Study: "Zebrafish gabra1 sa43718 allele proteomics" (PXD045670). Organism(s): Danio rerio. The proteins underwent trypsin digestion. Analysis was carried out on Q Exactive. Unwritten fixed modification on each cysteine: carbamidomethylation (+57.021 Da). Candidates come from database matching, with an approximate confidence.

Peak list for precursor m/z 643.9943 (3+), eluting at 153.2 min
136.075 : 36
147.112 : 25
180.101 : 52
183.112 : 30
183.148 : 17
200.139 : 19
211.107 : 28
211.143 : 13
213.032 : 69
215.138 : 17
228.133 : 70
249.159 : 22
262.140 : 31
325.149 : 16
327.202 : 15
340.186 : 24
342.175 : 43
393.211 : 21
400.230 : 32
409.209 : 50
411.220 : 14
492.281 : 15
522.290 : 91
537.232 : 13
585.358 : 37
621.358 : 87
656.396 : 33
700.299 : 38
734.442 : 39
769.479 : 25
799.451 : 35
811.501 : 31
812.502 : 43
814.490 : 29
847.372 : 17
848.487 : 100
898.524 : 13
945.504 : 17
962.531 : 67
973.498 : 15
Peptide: AAHEAGYFNAEIAPIEVK 90%
Modifications: none; Elemental formula: C88H132N22O27; Explained intensity: 16%; Bonds covered: 7 of 17; Protein match: 3-ketoacyl-CoA thiolase, mitochondrial (acaa2, Q7ZVG1); Observed mass: 1928.961 Da; Order not fixed by the main ion series: A1-Y7, N9-A10, P14-V17
Marked peaks: {"136.08": "imm(Y)", "147.11": "y1", "585.36": "y5", "656.40": "y6", "700.30": "b7", "769.48": "y7", "847.37": "b8", "898.52": "y8"}